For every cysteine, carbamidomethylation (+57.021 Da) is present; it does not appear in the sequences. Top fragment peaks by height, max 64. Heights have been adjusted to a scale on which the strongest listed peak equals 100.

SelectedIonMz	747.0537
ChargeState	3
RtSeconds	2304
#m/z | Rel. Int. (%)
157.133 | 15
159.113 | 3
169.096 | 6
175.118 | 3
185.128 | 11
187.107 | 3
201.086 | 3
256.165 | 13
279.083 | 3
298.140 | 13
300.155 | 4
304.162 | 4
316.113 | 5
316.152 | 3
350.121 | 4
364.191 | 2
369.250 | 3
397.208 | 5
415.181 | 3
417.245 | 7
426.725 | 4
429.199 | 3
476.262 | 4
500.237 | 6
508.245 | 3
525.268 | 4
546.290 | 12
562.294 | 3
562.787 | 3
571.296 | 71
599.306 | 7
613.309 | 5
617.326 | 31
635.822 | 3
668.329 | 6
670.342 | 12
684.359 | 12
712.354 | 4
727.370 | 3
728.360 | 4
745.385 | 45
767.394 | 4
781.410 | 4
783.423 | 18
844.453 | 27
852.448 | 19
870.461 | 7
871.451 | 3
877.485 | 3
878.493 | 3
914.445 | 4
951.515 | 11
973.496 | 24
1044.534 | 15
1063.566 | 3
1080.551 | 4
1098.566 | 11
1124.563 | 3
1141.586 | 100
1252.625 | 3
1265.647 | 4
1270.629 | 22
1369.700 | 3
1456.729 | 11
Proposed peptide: AIAIDEAVSVEPAEVQAEIER (confidence 99%)
Modifications: none
Molecular formula: C96H159N25O36
Theoretical neutral mass: 2238.1380 Da
Explained intensity: 87%
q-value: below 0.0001
Measured neutral mass: 2238.139 Da
Residues the ladder does not order: A1-I2, D5-A7
Fragment matches:
y10 1141.59
y10²⁺ 571.30
y6 745.39
y5 617.33
y7 844.45
y8 973.50
y11 1270.63
b9-H2O 852.45
b8 783.42
y9 1044.53
a2 157.13
int EPA 298.14
b3 256.17
y4 546.29
b7 684.36
b10-H2O 951.52
b11 1098.57
y13 1456.73
b2 185.13
b9 870.46
y3 417.25
int PA 169.10
int DEA 316.11
int VEPA 397.21
y2 304.16
y6-NH3 728.36
int PAEVQ 525.27
b11-H2O 1080.55
int AID 300.16
y6-H2O 727.37
int SVE 316.15
y12 1369.70
int VS 187.11
y1 175.12
y10-NH3²⁺ 562.79
y11²⁺ 635.82
y11-H2O 1252.63
y10-H2O²⁺ 562.29
int VS-CO 159.11
y10-NH3 1124.56
b4 369.25
int DEAV 415.18
int AIDE 429.20
int EA 201.09
y6-H2O²⁺ 364.19

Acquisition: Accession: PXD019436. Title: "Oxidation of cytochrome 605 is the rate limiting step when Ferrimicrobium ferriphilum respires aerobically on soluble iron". In terms of species, the sample is from Ferrimicrobium acidiphilum DSM 19497. Experimental condition: strain: DSM 19497; material: cells. For digestion, trypsin was used. MS2 spectra: HCD, acquired on Orbitrap Fusion.